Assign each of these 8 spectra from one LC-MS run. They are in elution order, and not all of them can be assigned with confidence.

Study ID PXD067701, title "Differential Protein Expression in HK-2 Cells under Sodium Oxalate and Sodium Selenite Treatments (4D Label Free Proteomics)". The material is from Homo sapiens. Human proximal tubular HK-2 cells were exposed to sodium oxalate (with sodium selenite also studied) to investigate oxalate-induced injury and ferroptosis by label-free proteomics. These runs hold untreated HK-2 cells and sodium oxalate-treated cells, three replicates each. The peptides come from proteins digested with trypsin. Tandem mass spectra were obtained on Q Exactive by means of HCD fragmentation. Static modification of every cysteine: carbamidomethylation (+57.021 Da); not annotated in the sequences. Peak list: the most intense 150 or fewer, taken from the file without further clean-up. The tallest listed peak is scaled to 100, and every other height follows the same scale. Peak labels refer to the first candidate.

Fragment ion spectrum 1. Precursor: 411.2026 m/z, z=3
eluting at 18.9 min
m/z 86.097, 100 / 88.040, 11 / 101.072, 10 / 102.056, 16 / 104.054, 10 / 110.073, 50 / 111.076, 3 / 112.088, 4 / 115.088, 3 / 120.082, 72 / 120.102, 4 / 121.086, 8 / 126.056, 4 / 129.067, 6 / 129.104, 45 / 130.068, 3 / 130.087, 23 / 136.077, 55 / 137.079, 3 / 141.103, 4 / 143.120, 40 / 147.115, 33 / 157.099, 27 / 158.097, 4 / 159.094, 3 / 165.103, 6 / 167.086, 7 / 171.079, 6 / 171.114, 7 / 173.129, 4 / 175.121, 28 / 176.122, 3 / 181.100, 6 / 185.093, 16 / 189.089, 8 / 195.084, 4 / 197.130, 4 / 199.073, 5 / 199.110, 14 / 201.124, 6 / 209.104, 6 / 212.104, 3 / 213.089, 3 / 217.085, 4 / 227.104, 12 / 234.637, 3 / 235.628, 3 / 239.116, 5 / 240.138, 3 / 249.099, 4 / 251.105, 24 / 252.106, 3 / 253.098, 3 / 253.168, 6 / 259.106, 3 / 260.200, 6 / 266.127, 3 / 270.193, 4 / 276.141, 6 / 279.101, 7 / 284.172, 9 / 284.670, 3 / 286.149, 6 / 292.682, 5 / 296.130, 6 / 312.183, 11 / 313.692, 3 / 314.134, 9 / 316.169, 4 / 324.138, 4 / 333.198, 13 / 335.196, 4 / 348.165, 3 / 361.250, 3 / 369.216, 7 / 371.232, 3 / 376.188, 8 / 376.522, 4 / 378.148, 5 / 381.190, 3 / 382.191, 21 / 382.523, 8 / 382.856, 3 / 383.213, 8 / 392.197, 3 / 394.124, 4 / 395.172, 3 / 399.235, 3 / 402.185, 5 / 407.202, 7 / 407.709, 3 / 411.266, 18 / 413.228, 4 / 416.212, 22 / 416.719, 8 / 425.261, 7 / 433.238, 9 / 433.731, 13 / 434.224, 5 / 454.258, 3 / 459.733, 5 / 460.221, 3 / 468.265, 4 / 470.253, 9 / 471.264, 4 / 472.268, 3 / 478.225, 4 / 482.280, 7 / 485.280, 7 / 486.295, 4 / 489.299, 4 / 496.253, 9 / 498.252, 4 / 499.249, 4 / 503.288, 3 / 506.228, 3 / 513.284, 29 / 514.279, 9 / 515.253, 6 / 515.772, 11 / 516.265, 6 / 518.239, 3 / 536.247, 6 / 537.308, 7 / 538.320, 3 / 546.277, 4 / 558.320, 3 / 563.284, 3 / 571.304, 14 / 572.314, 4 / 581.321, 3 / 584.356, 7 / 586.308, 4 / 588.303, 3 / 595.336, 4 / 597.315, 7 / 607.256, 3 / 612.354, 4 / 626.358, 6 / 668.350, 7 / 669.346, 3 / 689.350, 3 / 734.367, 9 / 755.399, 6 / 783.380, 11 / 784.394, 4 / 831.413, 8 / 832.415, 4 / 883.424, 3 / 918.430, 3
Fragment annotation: immonium E (102.056), immonium H (110.073), immonium H isotope (111.076), y(1)-H2O (129.104), y(1)-NH3 (130.087), immonium Y (136.077), immonium Y isotope (137.079), y(1) (147.115), a(2) (157.099), immonium W (159.094), b(2)-H2O (167.086), b(2) (185.093), y(3)^2 (235.628), y(4)^2 (286.149), b(3)-H2O (296.130), b(3) (314.134), y(2)-NH3 (316.169), y(2) (333.198), y(6)-H2O^2 (407.202), y(6)^2 (416.212), y(7)^2 (459.733), y(3) (470.253), y(8)-H2O^2 (515.253), y(4) (571.304), y(5) (734.367), y(6) (831.413), y(6) isotope (832.415)
Peptide call: SPESPYTHWK - very strong
Share of listed intensity explained: 31%; Bond coverage: 8 of 9; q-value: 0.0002; Measured neutral mass: 1230.586 Da; Stretches of unproven order: S1-P2

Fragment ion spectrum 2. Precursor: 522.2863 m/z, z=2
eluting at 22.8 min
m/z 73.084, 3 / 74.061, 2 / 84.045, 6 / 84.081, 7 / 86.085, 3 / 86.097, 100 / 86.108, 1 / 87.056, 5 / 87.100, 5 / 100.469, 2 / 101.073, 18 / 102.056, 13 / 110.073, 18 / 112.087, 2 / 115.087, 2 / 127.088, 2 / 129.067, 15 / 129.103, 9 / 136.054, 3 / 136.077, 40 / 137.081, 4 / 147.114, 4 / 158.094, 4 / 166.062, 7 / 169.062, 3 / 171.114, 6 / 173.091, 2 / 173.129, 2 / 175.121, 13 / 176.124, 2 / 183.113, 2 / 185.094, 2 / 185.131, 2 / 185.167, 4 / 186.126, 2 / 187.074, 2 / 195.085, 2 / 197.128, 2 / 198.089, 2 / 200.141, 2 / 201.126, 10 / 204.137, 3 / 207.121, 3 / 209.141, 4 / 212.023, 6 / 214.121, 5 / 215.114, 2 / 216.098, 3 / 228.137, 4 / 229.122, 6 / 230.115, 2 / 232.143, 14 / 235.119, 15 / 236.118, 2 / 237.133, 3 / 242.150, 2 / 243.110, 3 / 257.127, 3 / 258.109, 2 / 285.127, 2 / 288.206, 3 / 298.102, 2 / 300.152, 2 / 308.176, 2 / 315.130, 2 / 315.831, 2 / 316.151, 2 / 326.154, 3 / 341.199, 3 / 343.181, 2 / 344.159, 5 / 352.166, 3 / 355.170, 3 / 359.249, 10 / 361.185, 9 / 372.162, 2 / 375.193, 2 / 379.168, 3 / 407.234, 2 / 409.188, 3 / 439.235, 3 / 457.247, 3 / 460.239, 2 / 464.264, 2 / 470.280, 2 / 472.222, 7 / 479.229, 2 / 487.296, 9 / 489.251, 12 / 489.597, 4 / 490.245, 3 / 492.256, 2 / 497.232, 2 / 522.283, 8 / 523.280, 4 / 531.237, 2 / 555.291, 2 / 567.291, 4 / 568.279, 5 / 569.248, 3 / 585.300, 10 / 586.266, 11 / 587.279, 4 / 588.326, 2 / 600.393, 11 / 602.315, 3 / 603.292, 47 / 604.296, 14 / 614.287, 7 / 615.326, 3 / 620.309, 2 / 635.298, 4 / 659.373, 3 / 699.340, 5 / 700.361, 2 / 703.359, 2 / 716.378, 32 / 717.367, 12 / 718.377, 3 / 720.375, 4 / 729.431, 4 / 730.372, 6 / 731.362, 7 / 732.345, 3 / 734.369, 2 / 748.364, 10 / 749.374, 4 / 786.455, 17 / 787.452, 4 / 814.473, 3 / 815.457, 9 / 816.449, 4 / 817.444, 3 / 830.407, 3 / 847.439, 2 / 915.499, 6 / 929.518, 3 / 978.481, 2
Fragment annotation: immonium E-H2O (84.045), immonium L/I (86.097), immonium L/I isotope (87.100), a(2) (101.073), immonium E (102.056), immonium R-NH3 (112.087), b(2) (129.067), y(1)-NH3 (158.094), y(1) (175.121), y(1) isotope (176.124), a(3) (230.115), b(3) (258.109), y(2) (288.206), b(4) (315.130), y(3) (359.249), y(4)-NH3 (470.280), y(4) (487.296), p^2 (522.283), y(5) (600.393), y(6) (729.431), y(7) (786.455), y(7) isotope (787.452), y(8) (915.499)
Peptide call: GAEGELQALR - strong
Share of listed intensity explained: 31%; Bond coverage: 8 of 9; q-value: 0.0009; Measured neutral mass: 1042.558 Da; Stretches of unproven order: G1-A2

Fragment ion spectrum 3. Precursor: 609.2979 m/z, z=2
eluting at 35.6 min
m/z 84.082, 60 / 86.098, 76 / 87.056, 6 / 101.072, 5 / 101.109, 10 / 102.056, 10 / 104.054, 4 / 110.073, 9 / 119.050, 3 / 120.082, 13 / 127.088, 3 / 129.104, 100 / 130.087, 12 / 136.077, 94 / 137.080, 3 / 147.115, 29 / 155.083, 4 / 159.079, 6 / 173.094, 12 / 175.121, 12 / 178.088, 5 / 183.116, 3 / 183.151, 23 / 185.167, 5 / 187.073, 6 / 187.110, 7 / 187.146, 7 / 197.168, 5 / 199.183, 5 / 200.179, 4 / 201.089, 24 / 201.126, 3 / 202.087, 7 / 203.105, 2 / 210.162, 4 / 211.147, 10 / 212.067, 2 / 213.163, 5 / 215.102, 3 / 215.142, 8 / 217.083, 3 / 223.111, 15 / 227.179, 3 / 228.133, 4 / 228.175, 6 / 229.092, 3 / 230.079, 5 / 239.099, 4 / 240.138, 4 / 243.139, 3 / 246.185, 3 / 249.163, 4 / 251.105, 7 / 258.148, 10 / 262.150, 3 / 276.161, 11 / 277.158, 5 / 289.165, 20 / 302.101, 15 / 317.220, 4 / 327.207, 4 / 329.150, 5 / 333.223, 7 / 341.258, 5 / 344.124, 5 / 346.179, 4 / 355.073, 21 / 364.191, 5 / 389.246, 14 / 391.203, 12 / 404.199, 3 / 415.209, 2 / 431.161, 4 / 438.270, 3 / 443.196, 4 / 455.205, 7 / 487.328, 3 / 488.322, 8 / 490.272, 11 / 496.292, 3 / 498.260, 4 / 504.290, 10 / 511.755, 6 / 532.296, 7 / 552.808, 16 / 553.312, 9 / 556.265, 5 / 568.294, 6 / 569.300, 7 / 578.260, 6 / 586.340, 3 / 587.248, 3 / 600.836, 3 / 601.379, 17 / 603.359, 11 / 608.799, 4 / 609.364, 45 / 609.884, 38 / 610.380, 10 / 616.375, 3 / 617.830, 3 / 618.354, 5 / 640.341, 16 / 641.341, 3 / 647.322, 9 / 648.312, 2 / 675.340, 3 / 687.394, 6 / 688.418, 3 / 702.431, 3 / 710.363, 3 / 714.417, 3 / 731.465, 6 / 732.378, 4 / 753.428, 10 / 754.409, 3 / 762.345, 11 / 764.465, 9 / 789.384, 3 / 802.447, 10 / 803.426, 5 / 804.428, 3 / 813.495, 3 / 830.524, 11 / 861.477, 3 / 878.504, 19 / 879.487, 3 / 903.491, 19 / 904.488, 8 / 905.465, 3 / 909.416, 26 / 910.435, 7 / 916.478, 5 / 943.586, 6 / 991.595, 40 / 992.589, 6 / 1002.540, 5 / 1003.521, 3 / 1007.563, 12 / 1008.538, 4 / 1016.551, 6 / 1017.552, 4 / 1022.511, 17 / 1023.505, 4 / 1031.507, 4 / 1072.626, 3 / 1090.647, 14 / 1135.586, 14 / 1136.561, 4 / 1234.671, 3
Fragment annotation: immonium L/I (86.098), immonium H (110.073), immonium Y (136.077), immonium Y isotope (137.080), a(2) (159.079), y(1) (175.121), b(2) (187.073), b(3) (302.101), y(3) (498.260), y(4) (569.300), b(5) (578.260), y(5) (640.341), y(5) isotope (641.341), y(6) (753.428), y(7) (916.478), y(8) (1031.507)
Peptide call: DADYLAAWHR - strong
Share of listed intensity explained: 19%; Bond coverage: 7 of 9; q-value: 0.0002; Measured neutral mass: 1216.581 Da; Stretches of unproven order: D1-A2, W8-H9

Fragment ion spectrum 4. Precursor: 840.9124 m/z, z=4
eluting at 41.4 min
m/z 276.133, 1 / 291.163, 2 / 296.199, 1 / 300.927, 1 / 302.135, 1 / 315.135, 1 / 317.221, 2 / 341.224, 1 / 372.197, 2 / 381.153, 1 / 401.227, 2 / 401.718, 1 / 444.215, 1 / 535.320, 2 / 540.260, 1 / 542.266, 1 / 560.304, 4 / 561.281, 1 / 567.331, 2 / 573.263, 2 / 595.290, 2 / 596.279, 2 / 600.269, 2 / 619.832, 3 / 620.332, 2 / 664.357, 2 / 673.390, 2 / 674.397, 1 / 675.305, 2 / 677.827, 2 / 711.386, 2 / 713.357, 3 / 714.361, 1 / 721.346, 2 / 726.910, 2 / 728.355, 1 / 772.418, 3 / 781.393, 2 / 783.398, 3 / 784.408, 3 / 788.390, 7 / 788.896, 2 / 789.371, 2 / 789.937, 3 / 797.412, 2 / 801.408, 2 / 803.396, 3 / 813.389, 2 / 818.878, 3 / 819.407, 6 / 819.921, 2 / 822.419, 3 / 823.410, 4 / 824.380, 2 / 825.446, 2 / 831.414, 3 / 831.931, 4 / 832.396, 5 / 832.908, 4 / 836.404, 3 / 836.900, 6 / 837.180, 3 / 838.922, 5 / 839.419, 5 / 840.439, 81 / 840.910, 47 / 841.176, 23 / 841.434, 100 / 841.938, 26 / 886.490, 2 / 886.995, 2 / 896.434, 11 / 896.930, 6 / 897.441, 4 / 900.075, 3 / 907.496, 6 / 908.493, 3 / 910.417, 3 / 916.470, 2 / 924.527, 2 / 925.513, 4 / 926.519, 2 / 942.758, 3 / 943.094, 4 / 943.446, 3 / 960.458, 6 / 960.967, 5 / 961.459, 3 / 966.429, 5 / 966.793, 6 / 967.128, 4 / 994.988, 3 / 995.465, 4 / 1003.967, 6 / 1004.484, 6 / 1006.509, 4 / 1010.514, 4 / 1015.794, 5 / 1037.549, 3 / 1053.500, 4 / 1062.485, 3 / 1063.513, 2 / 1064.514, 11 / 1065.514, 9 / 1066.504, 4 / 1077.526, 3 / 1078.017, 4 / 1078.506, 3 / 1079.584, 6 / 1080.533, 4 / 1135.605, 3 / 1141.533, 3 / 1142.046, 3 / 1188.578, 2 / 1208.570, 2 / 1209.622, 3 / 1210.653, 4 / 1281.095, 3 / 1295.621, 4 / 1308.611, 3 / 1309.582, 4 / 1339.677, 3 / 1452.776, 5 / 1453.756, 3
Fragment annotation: y(3) (317.221), y(5) (535.320), y(9)^2 (540.260), b(5) (567.331), y(10)-H2O^2 (595.290), b(11)^2 (619.832), b(11)^2 isotope (620.332), y(6) (664.357), y(11)^2 (677.827), y(12)^2 (721.346), b(14)^2 (781.393), b(7) (783.398), b(7) isotope (784.408), p-H2O^4 (836.404), b(15)^2 (838.922), b(15)^2 isotope (839.419), b(16)^2 (896.434), b(16)^2 isotope (896.930), y(8) (916.470), b(24)^3 (942.758), b(24)^3 isotope (943.094), b(17)^2 (960.458), b(17)^2 isotope (960.967), b(25)^3 (966.429), b(18)-H2O^2 (994.988), b(18)-NH3^2 (995.465), b(18)^2 (1003.967), y(9)-NH3 (1062.485), b(19)^2 (1077.526), b(20)^2 (1141.533), y(22)-NH3^2 (1281.095)
Peptide call: VVRPDSELGERPPEDN(deam)QSFQYDHEAFLGK - strong
Share of listed intensity explained: 17%; Bond coverage: 15 of 28; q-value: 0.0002; Measured neutral mass: 3359.620 Da; Stretches of unproven order: V1-D5, S6-E7, L8-R11, P12-E14, D22-H23, L27-K29

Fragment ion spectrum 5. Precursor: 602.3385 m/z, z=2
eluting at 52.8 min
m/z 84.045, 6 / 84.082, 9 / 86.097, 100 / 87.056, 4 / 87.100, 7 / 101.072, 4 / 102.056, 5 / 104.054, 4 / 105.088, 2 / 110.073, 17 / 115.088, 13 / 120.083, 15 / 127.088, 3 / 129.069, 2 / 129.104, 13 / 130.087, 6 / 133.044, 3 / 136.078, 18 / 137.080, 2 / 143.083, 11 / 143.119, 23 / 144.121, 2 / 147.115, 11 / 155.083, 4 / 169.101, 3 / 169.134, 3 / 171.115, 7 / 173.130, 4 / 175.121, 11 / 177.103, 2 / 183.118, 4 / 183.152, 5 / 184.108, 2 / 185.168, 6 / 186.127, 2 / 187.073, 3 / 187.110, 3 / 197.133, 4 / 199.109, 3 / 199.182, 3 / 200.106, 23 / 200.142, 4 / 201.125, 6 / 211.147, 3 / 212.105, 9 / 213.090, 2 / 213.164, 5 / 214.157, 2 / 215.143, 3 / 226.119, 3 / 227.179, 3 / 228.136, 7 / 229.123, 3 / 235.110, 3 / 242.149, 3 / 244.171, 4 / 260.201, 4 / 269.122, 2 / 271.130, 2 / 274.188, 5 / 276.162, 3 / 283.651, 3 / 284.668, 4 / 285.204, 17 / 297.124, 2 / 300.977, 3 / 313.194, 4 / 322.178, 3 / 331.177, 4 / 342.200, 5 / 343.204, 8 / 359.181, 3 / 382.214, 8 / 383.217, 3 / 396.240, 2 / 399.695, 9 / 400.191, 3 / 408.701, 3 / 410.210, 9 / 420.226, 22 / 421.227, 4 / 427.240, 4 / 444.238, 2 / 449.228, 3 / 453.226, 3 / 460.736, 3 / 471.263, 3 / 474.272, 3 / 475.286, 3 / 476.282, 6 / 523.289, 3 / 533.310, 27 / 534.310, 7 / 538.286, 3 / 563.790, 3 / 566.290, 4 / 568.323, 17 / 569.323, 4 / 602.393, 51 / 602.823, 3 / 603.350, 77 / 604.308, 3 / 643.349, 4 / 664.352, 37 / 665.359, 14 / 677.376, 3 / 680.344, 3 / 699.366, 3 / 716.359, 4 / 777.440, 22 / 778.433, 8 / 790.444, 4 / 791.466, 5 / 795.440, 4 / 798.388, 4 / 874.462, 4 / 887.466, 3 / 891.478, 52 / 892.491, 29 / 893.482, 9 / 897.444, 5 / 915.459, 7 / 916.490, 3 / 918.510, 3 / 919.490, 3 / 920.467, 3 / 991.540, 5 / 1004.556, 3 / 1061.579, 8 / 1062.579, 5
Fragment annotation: immonium L/I (86.097), immonium N (87.056), immonium L/I isotope (87.100), immonium M (104.054), a(2) (115.088), b(2) (143.083), internal GI-CO (143.119), internal GI-CO isotope (144.121), internal GI (171.115), y(1) (175.121), b(3) (200.106), internal IN-CO (200.142), internal IN (228.136), b(4) (313.194), internal NLM (359.181), b(5)-NH3 (410.210), y(4) (420.226), y(4) isotope (421.227), b(5) (427.240), b(6)-NH3 (523.289), y(5) (533.310), y(5) isotope (534.310), y(6) (664.352), y(6) isotope (665.359), y(7) (777.440), y(8)-NH3 (874.462), y(8) (891.478), y(9) (1004.556), y(10) (1061.579), y(10) isotope (1062.579)
Peptide call: AAGINLMIGSTR - very strong
Share of listed intensity explained: 42%; Bond coverage: 8 of 11; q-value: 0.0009; Measured neutral mass: 1202.662 Da; Stretches of unproven order: G9-T11

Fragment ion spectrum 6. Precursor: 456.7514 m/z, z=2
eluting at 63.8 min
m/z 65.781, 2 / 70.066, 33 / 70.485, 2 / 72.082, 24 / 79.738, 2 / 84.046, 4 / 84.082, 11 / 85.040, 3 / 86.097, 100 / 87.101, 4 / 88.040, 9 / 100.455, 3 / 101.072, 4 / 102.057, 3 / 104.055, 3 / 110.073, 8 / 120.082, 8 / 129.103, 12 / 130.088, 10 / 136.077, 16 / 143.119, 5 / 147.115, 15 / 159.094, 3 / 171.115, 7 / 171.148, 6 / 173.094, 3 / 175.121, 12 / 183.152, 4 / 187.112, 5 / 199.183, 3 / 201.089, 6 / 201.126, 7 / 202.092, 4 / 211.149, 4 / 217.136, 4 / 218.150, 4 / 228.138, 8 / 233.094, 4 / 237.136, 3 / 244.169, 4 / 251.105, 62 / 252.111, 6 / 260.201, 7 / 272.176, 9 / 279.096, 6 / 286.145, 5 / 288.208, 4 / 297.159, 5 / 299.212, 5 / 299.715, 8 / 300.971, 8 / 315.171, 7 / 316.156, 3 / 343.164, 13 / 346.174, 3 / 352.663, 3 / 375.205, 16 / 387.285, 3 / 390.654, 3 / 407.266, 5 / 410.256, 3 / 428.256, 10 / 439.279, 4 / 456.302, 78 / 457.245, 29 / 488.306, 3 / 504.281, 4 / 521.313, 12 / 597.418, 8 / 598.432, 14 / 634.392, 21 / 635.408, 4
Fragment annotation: immonium K-NH3 (84.082), immonium L/I (86.097), immonium L/I isotope (87.101), a(1) (88.040), immonium F (120.082), y(1)-H2O (129.103), y(1)-NH3 (130.088), immonium Y (136.077), y(1) (147.115), a(2) (251.105), a(2) isotope (252.111), y(2) (260.201), b(2) (279.096), internal INF (375.205), y(3) (407.266), y(4)-NH3 (504.281), y(4) (521.313), y(5) (634.392)
Peptide call: DYINFLK - very strong
Share of listed intensity explained: 44%; Bond coverage: 5 of 6; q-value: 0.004; Measured neutral mass: 911.488 Da; Stretches of unproven order: D1-Y2

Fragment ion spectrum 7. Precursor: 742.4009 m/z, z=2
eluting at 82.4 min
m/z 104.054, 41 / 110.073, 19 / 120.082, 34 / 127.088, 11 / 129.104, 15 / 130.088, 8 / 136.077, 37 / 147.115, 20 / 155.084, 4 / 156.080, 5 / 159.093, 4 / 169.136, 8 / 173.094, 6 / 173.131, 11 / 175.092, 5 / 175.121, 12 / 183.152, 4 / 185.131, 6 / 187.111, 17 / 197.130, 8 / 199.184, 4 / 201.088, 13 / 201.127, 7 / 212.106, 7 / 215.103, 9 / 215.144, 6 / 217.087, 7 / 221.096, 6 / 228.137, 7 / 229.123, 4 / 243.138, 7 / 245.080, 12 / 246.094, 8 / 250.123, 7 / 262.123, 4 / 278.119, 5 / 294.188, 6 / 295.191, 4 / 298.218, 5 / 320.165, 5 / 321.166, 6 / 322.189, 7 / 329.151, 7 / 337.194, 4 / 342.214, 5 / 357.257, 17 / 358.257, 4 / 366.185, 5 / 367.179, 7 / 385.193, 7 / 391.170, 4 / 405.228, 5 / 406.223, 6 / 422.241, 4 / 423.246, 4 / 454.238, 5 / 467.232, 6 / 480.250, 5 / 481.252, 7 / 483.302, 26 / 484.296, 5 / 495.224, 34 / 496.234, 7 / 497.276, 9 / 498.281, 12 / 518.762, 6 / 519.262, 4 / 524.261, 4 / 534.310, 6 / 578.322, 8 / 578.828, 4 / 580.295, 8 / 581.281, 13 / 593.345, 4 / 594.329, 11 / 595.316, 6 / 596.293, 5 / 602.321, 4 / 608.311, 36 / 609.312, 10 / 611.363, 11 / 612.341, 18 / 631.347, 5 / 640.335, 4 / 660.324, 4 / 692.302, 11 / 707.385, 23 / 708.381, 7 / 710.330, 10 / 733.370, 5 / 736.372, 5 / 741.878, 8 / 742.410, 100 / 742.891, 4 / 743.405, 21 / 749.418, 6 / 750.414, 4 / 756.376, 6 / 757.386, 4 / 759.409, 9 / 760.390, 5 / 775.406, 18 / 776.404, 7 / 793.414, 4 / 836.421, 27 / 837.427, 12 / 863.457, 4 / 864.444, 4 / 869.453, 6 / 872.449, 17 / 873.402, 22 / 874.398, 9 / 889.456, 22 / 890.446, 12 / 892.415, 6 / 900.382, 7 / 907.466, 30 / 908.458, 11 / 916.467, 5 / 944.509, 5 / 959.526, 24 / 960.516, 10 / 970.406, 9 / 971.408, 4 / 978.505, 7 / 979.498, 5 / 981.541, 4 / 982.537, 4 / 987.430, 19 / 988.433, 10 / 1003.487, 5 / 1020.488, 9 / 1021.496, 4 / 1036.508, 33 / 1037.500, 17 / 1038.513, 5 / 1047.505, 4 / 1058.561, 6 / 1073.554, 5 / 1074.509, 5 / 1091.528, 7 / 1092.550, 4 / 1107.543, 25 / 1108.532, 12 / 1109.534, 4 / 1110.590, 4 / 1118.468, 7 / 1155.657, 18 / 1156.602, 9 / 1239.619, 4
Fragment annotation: y(1) (175.121), a(2) (187.111), b(2) (215.103), b(3) (329.151), y(10)^2 (578.322), y(10)^2 isotope (578.828), y(5) (631.347), b(7)-H2O (707.385), y(6) (759.409), b(8)-NH3 (836.421), b(8)-NH3 isotope (837.427), y(8) (959.526), y(10) (1155.657)
Peptide call: DVNPVSLQLDLDR - moderate
Measured neutral mass: 1482.787 Da

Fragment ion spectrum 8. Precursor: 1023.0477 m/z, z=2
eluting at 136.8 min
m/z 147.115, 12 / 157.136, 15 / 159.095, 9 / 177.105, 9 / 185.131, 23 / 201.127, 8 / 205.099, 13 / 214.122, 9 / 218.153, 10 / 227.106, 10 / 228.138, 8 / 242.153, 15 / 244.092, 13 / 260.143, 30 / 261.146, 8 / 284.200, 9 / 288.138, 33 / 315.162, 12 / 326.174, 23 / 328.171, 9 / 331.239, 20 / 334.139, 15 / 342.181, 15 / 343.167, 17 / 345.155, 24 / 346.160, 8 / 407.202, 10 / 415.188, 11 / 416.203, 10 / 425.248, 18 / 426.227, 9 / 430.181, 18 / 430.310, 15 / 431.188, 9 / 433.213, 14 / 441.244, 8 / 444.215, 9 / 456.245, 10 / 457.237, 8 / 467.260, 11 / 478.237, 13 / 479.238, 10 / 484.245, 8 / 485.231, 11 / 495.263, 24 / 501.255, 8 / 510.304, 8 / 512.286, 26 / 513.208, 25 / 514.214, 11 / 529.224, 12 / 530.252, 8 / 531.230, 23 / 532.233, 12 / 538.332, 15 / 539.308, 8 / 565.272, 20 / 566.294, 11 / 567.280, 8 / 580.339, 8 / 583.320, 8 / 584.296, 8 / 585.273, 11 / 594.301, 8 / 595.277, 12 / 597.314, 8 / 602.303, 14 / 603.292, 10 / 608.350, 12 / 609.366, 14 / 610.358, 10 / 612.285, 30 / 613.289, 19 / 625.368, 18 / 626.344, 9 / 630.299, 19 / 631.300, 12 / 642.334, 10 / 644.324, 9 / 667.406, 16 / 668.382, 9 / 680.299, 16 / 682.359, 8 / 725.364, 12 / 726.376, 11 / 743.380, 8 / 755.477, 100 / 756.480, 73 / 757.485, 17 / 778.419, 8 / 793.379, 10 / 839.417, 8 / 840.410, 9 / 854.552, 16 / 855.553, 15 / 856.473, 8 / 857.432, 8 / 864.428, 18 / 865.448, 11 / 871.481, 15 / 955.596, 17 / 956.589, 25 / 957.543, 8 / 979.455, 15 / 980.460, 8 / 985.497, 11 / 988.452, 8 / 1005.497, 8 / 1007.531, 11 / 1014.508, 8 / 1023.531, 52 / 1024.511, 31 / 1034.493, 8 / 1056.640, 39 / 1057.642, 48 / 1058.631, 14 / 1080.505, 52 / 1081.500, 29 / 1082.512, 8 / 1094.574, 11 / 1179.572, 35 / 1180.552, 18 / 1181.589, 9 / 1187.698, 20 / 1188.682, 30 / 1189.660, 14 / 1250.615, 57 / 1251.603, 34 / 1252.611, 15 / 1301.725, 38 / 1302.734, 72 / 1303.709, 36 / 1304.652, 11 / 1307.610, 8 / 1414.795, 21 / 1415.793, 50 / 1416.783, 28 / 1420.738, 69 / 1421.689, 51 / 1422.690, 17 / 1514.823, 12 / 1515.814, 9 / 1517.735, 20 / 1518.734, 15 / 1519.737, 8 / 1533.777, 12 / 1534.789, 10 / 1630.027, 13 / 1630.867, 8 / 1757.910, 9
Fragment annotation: y(1) (147.115), immonium W (159.095), y(2)-NH3 (201.127), y(2) (218.153), a(2) (260.143), a(2) isotope (261.146), internal VLA (284.200), b(2) (288.138), internal VPE (326.174), y(3) (331.239), internal GADV (343.167), b(3) (345.155), b(3) isotope (346.160), b(4) (416.203), internal VPEV (425.248), internal WGAD (430.181), y(4) (430.310), internal WGAD isotope (431.188), b(5)-H2O (513.208), b(5)-H2O isotope (514.214), b(5) (531.230), b(5) isotope (532.233), internal PEVVL (538.332), a(6) (602.303), internal PEVVLA (609.366), b(6)-H2O (612.285), b(6)-H2O isotope (613.289), b(6) (630.299), b(6) isotope (631.300), b(7)-H2O (725.364), b(7) (743.380), y(7) (755.477), y(7) isotope (756.480), y(7) 2nd isotope (757.485), b(8)-H2O (840.410), y(8) (854.552), y(8) isotope (855.553), y(9) (955.596), y(10) (1056.640), y(10) isotope (1057.642), y(11) (1187.698), y(12) (1302.734), y(13) (1415.793)
Peptide call: TWGADVIN(deam)MTTVPEVVLAK - strong
Share of listed intensity explained: 37%; Bond coverage: 15 of 18; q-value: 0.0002; Measured neutral mass: 2044.081 Da; Stretches of unproven order: T1-W2, P13-V15